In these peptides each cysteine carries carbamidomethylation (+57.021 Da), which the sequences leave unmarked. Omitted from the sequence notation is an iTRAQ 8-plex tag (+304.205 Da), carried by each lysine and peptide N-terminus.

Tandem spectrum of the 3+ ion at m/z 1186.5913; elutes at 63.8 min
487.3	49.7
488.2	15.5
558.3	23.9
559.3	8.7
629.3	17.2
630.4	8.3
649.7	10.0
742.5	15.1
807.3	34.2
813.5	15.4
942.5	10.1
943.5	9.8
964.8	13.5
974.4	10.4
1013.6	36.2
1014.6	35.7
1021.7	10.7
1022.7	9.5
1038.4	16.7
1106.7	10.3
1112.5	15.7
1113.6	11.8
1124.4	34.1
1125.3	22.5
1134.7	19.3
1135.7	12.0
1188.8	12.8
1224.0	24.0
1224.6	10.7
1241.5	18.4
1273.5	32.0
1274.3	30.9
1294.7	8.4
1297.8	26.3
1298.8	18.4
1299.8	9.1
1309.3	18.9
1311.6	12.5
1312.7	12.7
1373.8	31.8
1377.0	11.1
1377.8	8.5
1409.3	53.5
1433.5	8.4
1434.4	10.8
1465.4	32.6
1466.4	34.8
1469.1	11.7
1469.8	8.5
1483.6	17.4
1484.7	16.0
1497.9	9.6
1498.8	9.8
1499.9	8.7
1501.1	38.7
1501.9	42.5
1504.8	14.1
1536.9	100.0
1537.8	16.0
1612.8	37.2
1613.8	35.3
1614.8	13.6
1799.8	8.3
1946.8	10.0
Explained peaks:
m/z 487.3: y(4)
m/z 558.3: y(5)
m/z 629.3: y(6)
m/z 813.5: y(8)
m/z 942.5: y(9)
m/z 1013.6: y(10)
m/z 1112.5: y(11)
m/z 1311.6: y(13)
m/z 1483.6: y(15)
m/z 1612.8: y(16)
m/z 1021.7: b(7)
m/z 1134.7: b(8)
m/z 649.7: b(9)++
m/z 1497.9: b(11)
m/z 1038.4: b(16)++
m/z 1124.4: b(18)++
m/z 1224.0: b(20)++
m/z 1273.5: b(21)++
m/z 1465.4: b(25)++
m/z 1501.1: b(26)++
m/z 1294.7: y(13)-NH3
m/z 1106.7: a(8)
m/z 742.5: y(7) or y(15)++
m/z 807.3: y(16)++ or b(12)++
m/z 1297.8: b(9) or y(25)++
m/z 488.2: y(4) 13C
m/z 559.3: y(5) 13C
m/z 630.4: y(6) 13C
m/z 1113.6: y(11) 13C
m/z 1135.7: b(8) 13C
m/z 1312.7: y(13) 13C
m/z 1484.7: y(15) 13C
m/z 1498.8: b(11) 13C
m/z 1613.8: y(16) 13C
Peptide call: LRATFAGLYSLDM[Oxidation]GEEGDQAVAEALAAPSHF
Probability: 99%
Lower-ranked matches: none close
Molecular formula: C150[13C]7H241N40[15N]O51S
Monoisotopic mass: 3556.7451 Da
Mass error: +2.0 ppm
Intensity explained: 53%
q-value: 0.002
Precursor neutral mass: 3556.752 Da

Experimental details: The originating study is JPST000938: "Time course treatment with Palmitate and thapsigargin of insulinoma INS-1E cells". Source organism: Rattus rattus. Recorded for this sample: material: INS-1E insulinoma cells; strain: INS-1E. The digest was prepared with trypsin. Instrument: LTQ Orbitrap Velos (fragmentation by CID). Low-resolution MS/MS; allow 0.5 m/z on fragment masses.